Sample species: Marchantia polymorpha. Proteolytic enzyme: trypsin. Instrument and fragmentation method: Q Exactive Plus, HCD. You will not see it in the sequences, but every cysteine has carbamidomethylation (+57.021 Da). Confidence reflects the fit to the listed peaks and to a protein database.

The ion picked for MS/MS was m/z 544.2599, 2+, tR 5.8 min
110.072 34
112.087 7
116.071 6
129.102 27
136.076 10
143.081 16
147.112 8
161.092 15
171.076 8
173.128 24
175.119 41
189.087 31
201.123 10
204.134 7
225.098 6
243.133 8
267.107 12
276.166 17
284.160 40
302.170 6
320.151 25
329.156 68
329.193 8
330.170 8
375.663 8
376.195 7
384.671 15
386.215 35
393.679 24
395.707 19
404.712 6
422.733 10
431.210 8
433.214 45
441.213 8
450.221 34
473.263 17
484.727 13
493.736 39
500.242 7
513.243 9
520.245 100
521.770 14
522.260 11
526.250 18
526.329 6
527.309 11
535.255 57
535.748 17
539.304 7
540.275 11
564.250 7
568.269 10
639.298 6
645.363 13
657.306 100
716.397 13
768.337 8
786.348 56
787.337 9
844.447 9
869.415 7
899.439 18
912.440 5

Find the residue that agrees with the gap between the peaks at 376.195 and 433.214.
The distance between the peaks is 57.019, which fits the residue mass of glycine (G), 57.021.

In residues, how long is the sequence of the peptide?
The peptide is 11 residues long.

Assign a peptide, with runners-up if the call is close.
TSLEHSGSGGR
Chance of being right: 0.99
Other contenders: none

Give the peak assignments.
y1 +R at 175.119, y4 +SGG at 376.195, y5 +G at 433.214, y6 +S at 520.245, y7 +H at 657.306, y7++ at 329.156, y8 +E at 786.348, y8++ at 393.679, y9 +L at 899.439, y9++ at 450.221, y10++ +S at 493.736, b2 +TS at 189.087, b3 +L at 302.170, b4 +E at 431.210, b5 +H at 568.269, y7-H2O at 639.298, y7-H2O++ at 320.151, y8-H2O at 768.337, y8-H2O++ at 384.671, y9-H2O++ at 441.213, y10-H2O++ at 484.727, b2-H2O at 171.076, b3-H2O at 284.160, a2 at 161.092, a5 at 540.275, prec-H2O++ at 535.255, prec-NH3++ at 535.748, SL-CO internal at 173.128, SL internal at 201.123, HS internal at 225.098, LE internal at 243.133, EH internal at 267.107, imm. H at 110.072, imm. R-NH3 at 112.087

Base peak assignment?
The ion y6 accounts for m/z 520.245: the last 6 residues (SGSGGR), charge 1+.

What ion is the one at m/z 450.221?
m/z: 450.221 | Ion: y9++ | Description: the last 9 residues (LEHSGSGGR), charge 2+